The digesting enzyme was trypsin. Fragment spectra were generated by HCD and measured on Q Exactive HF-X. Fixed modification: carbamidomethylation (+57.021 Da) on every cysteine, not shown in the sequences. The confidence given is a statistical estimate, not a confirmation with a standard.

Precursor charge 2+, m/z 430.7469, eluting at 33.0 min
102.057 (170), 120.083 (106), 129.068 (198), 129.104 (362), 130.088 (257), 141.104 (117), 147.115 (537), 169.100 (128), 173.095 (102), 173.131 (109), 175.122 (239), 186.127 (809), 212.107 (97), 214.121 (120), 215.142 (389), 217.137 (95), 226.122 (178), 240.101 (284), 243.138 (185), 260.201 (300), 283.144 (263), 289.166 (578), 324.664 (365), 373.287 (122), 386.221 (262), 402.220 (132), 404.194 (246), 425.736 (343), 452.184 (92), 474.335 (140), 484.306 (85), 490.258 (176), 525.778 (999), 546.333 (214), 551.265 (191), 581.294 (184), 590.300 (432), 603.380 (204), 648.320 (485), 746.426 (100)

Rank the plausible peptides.
EQETLIK
Probability: 85%
Also possible: something unlisted 15%

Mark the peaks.
102.057  a(1)
129.104  y(1)-H2O
130.088  y(1)-NH3
147.115  y(1)
240.101  b(2)-H2O
260.201  y(2)
373.287  y(3)
474.335  y(4)
603.380  y(5)